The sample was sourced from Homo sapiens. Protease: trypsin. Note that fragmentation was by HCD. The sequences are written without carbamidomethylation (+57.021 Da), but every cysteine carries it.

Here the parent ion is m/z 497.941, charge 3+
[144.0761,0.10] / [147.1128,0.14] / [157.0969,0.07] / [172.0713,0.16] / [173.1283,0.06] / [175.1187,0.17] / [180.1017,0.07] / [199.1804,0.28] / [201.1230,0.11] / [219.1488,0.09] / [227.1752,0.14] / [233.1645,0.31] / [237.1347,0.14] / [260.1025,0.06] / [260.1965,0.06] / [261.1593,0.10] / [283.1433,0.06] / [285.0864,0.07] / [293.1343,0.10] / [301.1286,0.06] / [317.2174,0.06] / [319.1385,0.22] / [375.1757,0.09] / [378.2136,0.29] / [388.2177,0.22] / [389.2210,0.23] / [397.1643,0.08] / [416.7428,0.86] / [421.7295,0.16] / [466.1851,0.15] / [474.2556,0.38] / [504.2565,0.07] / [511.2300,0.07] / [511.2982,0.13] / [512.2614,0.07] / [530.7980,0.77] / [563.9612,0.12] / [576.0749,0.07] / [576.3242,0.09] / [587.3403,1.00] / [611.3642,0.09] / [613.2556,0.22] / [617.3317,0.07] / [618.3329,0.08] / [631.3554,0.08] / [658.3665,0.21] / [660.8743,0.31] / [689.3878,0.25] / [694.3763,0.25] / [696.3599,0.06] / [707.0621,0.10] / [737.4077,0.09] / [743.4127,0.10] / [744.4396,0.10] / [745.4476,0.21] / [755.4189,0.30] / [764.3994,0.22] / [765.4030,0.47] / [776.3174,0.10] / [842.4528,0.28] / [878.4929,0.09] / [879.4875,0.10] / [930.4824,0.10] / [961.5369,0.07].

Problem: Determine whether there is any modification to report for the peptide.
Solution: No, nothing to report.

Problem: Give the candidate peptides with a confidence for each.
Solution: NGFLLDGFPRTVR
Match confidence: 99%

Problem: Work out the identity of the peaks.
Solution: a2 (144.0761), b2 (172.0713), y1 (175.1187), b3-18 (301.1286), b3 (319.1385), y7(2+) (416.7428), y8(2+) (474.2556), y9(2+) (530.7980), y10(2+) (587.3403), y5-17 (611.3642), y11(2+) (660.8743), y12(2+) (689.3878), y8-17 (930.4824)

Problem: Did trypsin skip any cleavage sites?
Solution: 1, on the C-terminal side of R10.

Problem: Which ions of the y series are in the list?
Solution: y1, y7, y8, y9, y10, y11 and y12.

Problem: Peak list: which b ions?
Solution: b2 and b3.

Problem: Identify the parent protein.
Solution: Adenylate kinase 2, mitochondrial (AK2, P54819), residues 94 to 106.